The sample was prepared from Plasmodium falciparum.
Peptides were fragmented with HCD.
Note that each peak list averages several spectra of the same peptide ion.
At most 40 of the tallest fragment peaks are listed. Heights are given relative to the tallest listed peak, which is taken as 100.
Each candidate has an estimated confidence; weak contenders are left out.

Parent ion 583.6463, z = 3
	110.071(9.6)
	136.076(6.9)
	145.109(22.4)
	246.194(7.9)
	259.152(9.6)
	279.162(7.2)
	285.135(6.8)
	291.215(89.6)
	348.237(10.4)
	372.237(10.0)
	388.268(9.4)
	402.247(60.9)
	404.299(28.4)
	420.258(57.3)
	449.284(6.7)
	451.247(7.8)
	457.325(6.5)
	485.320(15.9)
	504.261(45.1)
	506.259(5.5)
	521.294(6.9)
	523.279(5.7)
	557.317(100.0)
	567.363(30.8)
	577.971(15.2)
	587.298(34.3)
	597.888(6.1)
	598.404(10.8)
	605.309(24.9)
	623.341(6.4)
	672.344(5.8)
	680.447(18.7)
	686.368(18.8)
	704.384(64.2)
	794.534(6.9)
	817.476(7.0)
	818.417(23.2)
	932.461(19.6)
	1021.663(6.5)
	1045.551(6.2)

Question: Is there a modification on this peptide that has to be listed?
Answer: The answer is yes: an iTRAQ 4-plex tag on the N-terminus and an iTRAQ 4-plex tag on K12.

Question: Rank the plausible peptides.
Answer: (+144.10)-IMDTVNNLFHEK(+144.10)
Confidence: very strong
Close rivals: n/a

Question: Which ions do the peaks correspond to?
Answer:
imm H 110.071
whole tag 145.109
y3 2+ 279.162
int. FH 285.135
y1 291.215
y2-H2O 402.247
y2 420.258
b3 504.261
y7 2+ 523.279
y3 557.317
precursor-NH3 3+ 577.971
b4-H2O 587.298
b4 605.309
y9 2+ 623.341
y10-NH3 2+ 672.344
b5-H2O 686.368
b5 704.384
y5 817.476
b6 818.417
b7 932.461
b8 1045.551

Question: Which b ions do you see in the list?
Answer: b3, b4, b5, b6, b7 and b8.

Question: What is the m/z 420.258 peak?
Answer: m/z 420.258 is labelled y2, which refers to the last 2 residues (EK), charge 1+.

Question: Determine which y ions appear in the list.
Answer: y1, y2, y3, y5, y7 and y9.